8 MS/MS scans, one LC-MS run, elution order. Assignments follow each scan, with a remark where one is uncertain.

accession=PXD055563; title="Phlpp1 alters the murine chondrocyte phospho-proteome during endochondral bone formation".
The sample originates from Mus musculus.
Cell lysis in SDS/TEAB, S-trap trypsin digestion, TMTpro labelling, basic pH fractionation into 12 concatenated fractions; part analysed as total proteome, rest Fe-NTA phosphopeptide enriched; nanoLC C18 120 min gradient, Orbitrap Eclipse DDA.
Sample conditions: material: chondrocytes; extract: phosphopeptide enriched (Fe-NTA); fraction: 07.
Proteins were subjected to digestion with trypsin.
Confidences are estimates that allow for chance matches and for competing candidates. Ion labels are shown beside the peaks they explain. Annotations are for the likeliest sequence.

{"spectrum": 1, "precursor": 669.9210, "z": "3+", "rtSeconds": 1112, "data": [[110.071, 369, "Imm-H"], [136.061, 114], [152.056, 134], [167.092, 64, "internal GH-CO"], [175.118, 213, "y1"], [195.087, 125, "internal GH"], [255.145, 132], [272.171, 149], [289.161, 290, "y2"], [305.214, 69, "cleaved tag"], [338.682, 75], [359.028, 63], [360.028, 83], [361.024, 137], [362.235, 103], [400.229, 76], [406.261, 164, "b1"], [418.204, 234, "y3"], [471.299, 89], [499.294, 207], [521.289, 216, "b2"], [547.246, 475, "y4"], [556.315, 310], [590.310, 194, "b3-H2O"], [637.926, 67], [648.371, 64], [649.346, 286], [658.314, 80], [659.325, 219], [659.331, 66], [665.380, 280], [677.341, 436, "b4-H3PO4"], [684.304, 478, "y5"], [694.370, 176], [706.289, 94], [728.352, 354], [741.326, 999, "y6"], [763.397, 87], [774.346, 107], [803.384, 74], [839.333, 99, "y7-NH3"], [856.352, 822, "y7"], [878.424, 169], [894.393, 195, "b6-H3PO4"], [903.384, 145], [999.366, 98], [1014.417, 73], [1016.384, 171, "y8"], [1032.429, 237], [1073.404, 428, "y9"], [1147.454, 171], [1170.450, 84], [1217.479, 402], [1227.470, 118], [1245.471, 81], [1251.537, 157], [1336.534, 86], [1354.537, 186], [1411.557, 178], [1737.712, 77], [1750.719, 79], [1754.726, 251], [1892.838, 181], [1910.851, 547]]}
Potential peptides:
1. (tmtpro)-TDSS(ph)C(cam)GC(cam)N(deam)GHEENR (confidence 90%)
Formula: C66[13C]7H116N23[15N]2O35PS2 | Explained intensity: 47% | Protein: Rho-related GTP-binding protein RhoJ (Rhoj, Q9ER71) | Precursor neutral mass: 2006.741 Da

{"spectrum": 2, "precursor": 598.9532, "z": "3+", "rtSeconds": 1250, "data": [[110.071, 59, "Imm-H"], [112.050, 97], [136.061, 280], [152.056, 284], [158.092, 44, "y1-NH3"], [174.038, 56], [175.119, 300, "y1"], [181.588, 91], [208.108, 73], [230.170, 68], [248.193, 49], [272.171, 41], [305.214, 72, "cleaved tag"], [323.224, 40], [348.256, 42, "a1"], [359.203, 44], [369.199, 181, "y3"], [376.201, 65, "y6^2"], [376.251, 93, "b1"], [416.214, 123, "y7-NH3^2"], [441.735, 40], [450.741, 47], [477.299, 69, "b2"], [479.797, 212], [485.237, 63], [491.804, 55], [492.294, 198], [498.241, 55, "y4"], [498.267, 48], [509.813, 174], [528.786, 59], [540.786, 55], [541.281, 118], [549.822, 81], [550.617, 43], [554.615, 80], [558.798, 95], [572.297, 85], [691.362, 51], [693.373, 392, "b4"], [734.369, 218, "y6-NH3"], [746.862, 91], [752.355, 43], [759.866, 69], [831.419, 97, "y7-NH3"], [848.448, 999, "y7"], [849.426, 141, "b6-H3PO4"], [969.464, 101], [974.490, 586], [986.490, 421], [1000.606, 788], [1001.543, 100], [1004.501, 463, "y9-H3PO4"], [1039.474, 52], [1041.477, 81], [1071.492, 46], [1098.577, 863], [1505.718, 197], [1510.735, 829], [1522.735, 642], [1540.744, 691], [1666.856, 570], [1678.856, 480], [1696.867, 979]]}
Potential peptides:
1. (tmtpro)-ATTDSS(ph)PPREHGR (confidence 85%)
2. (tmtpro)-ATTDS(ph)SPPREHGR (confidence 10%)
These differ only in where the modification sits.
Formula: C64[13C]7H117N22[15N]2O28P | Explained intensity: 25% | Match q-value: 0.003 | Protein: RNA polymerase II elongation factor ELL (Ell, O08856) | Precursor neutral mass: 1793.838 Da

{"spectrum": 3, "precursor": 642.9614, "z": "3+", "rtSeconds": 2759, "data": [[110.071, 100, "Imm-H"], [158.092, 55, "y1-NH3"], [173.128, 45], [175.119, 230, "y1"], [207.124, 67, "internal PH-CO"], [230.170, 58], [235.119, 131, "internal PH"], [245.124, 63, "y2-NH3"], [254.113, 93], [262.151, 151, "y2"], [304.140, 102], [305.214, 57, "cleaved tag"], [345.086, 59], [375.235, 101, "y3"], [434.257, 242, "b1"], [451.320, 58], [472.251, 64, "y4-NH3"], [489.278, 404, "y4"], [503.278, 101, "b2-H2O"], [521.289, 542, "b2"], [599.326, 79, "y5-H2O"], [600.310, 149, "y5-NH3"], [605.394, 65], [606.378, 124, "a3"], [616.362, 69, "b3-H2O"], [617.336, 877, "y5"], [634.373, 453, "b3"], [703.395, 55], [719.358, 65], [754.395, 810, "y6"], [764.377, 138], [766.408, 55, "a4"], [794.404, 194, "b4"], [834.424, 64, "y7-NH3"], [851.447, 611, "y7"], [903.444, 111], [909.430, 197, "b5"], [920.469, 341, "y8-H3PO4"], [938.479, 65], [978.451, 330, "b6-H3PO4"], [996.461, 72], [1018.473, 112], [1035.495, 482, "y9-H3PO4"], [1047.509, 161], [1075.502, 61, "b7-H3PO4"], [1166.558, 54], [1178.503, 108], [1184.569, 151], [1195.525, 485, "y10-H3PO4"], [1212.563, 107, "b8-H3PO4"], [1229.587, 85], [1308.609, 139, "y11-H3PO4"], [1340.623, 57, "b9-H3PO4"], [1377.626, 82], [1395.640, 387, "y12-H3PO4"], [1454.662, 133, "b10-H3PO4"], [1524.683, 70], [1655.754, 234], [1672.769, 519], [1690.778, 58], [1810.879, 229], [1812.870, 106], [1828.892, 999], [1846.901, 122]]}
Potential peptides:
1. (tmtpro)-ESLC(cam)DS(ph)PHQNLSR (confidence 99%)
Formula: C69[13C]7H125N22[15N]2O30PS | Explained intensity: 68% | Protein: U2 snRNP-associated SURP motif-containing protein (U2surp, Q6NV83) | Precursor neutral mass: 1925.862 Da

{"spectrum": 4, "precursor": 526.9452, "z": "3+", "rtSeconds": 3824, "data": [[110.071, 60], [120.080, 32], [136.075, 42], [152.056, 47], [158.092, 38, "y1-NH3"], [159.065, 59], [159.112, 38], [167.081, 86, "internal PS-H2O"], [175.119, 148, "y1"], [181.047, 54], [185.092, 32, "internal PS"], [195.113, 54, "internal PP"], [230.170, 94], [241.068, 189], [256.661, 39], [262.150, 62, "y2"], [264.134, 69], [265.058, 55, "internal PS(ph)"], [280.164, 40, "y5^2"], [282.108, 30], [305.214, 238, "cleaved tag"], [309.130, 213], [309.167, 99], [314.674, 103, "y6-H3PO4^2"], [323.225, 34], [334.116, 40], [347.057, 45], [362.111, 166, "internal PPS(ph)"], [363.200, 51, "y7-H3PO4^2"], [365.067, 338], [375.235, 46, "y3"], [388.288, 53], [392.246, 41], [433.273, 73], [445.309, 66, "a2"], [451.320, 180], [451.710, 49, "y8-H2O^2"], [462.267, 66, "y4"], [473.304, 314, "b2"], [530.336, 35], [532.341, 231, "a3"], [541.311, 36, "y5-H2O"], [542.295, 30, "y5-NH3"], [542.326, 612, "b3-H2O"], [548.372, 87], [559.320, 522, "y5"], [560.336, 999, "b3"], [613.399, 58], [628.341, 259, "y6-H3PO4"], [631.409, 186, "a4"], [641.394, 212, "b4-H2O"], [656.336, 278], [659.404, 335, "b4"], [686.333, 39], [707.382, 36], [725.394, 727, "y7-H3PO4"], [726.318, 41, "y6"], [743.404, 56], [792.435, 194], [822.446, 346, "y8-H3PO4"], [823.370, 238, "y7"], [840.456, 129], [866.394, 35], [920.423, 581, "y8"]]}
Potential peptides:
1. (tmtpro)-PASVPPS(ph)PSLSR (confidence 99%)
Formula: C60[13C]7H113N16[15N]2O23P | Explained intensity: 71% | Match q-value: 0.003 | Protein: Glycogen [starch] synthase, muscle (Gys1, Q9Z1E4) | Precursor neutral mass: 1577.814 Da

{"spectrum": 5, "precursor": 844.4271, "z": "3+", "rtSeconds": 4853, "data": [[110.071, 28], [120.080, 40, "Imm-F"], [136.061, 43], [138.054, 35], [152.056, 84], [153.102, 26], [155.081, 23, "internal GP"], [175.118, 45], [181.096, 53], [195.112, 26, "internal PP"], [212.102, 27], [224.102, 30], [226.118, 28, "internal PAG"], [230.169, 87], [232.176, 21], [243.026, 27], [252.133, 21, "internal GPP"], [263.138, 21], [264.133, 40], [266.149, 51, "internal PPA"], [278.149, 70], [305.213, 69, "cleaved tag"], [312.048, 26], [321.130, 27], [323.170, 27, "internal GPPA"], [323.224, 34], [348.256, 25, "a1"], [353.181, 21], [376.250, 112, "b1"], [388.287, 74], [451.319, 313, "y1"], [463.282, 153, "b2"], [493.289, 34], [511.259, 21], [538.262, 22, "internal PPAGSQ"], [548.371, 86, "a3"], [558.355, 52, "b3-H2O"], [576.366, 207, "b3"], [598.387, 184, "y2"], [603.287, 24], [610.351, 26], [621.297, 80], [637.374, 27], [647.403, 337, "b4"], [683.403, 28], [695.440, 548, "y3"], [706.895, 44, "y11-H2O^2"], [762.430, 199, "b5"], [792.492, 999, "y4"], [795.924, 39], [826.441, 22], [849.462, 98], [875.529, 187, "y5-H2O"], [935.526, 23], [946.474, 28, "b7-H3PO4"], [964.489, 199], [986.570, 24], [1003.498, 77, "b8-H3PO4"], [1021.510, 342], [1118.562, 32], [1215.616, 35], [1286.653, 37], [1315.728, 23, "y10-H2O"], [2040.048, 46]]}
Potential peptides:
1. (tmtpro)-ASIAN(deam)S(ph)DGPPAGSQTPPFK(tmtpro) (confidence 90%)
Formula: C96[13C]14H174N23[15N]4O38P | Explained intensity: 66% | Protein: Phosphatase and actin regulator (Phactr2, Q91VK6) | Precursor neutral mass: 2530.259 Da

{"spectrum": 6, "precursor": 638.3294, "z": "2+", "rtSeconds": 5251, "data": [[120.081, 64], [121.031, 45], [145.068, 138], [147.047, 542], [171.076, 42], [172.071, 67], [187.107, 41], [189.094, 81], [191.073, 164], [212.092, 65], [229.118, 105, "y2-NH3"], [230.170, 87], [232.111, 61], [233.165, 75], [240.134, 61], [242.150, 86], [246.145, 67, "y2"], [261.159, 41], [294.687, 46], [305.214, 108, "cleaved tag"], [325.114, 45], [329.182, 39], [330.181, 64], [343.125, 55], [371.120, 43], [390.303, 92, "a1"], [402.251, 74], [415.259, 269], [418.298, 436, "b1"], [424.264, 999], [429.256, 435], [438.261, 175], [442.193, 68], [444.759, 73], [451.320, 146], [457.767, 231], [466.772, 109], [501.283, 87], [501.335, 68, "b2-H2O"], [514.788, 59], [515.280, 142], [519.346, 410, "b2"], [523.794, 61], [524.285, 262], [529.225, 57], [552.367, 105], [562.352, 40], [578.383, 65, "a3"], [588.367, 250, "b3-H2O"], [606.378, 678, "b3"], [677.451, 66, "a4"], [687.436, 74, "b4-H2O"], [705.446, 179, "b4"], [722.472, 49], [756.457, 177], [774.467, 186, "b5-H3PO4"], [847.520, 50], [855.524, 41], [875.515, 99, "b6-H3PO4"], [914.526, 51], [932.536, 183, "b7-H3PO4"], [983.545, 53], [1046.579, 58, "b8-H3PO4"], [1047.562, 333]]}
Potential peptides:
1. (tmtpro)-ITSVS(ph)TGNL (confidence 75%)
2. (tmtpro)-ITSVST(ph)GNL (confidence 25%)
These differ only in where the modification sits.
Protein: Afadin (Afdn, Q9QZQ1) | Precursor neutral mass: 1274.644 Da

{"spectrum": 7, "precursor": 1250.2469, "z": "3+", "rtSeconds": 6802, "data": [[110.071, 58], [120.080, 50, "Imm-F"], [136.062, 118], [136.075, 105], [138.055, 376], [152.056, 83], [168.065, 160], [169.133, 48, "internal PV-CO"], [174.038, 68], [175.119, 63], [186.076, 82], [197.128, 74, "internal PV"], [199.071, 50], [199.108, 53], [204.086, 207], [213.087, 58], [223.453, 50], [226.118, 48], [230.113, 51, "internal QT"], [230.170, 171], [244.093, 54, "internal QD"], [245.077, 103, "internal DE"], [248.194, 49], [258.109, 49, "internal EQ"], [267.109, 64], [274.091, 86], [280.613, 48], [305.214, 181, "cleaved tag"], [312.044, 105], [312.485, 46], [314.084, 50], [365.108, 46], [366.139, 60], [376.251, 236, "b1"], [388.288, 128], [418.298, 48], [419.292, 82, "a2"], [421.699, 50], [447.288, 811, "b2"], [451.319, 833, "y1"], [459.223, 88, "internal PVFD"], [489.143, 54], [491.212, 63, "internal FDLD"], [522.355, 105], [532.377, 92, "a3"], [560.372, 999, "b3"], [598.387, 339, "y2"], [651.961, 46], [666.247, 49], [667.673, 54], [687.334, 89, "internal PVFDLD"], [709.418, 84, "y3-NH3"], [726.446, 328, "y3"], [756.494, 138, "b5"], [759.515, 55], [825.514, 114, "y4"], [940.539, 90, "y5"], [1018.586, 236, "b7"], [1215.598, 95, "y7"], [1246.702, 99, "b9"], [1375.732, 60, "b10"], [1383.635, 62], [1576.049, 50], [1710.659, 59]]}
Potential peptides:
1. (tmtpro)-AAIPVFDLDES(ph)SQDSSEQTQDC(cam)DVQFK(tmtpro) at M+1 (confidence 25%)
2. (tmtpro)-AAIPVFDLDESS(ph)QDSSEQTQDC(cam)DVQFK(tmtpro) at M+1 (confidence 20%)
3. (tmtpro)-AAIPVFDLDESSQDS(ph)SEQTQDC(cam)DVQFK(tmtpro) at M+1 (confidence 20%)
4. (tmtpro)-AAIPVFDLDESSQDSS(ph)EQTQDC(cam)DVQFK(tmtpro) at M+1 (confidence 20%)
These differ only in where the modification sits.
Protein: ATPase family AAA domain-containing protein 5 (Atad5, Q4QY64) | Precursor neutral mass: 3747.719 Da (M+1 peak)

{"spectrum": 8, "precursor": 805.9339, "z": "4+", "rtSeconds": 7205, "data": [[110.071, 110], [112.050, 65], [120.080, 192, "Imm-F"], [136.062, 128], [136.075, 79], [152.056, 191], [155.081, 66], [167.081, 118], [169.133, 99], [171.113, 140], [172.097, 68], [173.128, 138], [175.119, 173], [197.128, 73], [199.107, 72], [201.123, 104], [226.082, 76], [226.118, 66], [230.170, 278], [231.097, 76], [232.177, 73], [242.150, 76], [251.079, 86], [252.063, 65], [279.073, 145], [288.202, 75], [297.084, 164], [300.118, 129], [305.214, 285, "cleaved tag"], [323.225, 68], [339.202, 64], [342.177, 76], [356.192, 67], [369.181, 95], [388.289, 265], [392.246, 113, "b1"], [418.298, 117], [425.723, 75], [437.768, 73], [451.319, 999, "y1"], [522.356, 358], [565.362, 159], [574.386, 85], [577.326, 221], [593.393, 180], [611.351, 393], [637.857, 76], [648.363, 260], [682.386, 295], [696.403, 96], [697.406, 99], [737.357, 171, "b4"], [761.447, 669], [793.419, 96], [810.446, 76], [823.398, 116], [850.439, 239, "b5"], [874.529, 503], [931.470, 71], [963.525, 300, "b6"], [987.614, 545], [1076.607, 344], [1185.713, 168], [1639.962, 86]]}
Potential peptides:
1. (tmtpro)-SDTELLGLS(ph)AQDLRDPGSVIVAFK(tmtpro) at M+1 (confidence 40%)
2. (tmtpro)-SDTELLGLSAQDLRDPGS(ph)VIVAFK(tmtpro) at M+1 (confidence 15%)
These differ only in where the modification sits.
Precursor neutral mass: 3219.706 Da (M+1 peak)